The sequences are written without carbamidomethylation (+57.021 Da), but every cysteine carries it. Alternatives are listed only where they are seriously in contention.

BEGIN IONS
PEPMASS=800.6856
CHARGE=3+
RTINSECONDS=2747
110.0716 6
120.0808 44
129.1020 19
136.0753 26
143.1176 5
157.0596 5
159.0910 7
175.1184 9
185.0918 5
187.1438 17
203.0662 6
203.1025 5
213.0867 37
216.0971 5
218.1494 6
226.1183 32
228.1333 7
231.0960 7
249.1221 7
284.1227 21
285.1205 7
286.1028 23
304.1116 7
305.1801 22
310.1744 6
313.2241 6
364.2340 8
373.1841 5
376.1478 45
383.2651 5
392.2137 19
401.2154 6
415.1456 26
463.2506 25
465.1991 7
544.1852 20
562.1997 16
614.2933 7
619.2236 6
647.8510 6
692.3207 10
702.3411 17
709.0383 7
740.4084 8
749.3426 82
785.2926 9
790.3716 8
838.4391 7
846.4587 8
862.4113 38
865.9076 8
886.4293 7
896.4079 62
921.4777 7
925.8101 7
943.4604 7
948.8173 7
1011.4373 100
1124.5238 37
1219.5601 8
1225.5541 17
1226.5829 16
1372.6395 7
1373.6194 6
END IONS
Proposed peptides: {"SDTEEGPSPQFTLDFGNDASSAK": 0.99}
Mods: none | Formula: C101H150N26O42 | Calculated monoisotopic mass: 2399.0401 Da | Mass error: -2.1 ppm | Cleavages seen: 14 of 22
Marked peaks: y2 +AK at 218.1494 | y3 +S at 305.1801 | y4 +S at 392.2137 | y5 +A at 463.2506 | y7 +ND at 692.3207 | y8 +G at 749.3426 | y9 +F at 896.4079 | y10 +D at 1011.4373 | y11 +L at 1124.5238 | y13 +FT at 1372.6395 | b2 +SD at 203.0662 | b3 +T at 304.1116 | b5 +EE at 562.1997 | b6 +G at 619.2236 | y1-H2O at 129.1020 | y15-H2O(2+) at 790.3716 | b3-H2O at 286.1028 | b4-H2O at 415.1456 | b5-H2O at 544.1852 | b8-H2O at 785.2926 | int. PS at 185.0918 | int. TE-CO at 203.1025 | int. TE-H2O at 213.0867 | int. PQ at 226.1183 | int. TE at 231.0960 | int. FT at 249.1221 | int. EGP at 284.1227 | int. PQF at 373.1841 | int. PQFTLD at 702.3411 | immonium F at 120.0808

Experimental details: The sample was taken from Homo sapiens. Fragmentation | HCD.